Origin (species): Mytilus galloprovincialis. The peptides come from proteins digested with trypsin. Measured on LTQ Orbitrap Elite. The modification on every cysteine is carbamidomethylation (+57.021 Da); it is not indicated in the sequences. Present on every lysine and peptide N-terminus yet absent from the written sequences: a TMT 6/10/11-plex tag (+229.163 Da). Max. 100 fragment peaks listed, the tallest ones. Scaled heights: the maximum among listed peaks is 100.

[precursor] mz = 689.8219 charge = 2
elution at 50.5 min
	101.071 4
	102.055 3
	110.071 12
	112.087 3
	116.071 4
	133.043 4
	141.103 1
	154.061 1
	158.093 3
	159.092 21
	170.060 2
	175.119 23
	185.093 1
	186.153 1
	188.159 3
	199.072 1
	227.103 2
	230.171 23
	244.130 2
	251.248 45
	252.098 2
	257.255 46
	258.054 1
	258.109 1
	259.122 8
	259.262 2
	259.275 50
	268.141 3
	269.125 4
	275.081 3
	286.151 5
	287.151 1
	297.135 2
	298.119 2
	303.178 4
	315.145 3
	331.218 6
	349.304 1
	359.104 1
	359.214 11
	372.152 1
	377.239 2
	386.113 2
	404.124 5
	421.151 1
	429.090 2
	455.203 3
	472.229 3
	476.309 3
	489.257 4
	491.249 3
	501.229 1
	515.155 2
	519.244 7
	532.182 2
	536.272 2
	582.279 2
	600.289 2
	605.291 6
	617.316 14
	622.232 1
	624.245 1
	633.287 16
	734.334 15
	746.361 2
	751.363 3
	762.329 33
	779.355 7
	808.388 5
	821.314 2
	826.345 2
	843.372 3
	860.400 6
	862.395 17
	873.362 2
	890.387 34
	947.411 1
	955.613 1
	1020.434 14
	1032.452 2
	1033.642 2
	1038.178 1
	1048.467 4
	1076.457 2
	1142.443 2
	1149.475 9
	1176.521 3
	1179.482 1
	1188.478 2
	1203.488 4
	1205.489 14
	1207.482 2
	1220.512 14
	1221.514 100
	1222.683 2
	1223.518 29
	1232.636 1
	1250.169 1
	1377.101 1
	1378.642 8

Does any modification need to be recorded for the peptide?
No, none to report.

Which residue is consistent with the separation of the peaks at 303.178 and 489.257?
Taking the difference yields 186.079, in agreement with tryptophan (W), residue mass 186.079.

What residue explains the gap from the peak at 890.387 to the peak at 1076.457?
Here the gap is 186.070, a match for tryptophan (W) with its residue mass of 186.079.

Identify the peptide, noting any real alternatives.
ECNEQWQR
Estimated probability: 99%

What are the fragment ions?
y1 (175.119) | y2 (303.178) | y3 (489.257) | y4 (617.316) | y5 (746.361) | y6 (860.400) | y7 (1020.434) | b1 (359.214) | b2 (519.244) | b3 (633.287) | b4 (762.329) | b5 (890.387) | b6 (1076.457) | y1-NH3 (158.093) | y2-NH3 (286.151) | y3-NH3 (472.229) | y4-NH3 (600.289) | y6-NH3 (843.372) | b2-H2O (501.229) | b5-NH3 (873.362) | a1 (331.218) | a2 (491.249) | a3 (605.291) | a4 (734.334) | a5 (862.395) | a6 (1048.467) | p (1378.642) | int. NEQ (372.152) | int. CNE-H2O (386.113) | int. CNE (404.124) | int. CNEQ (532.182) | imm Q (101.071) | imm E (102.055) | imm R-NH3 (112.087) | imm C(cam) (133.043) | imm W (159.092) | whole tag (230.171)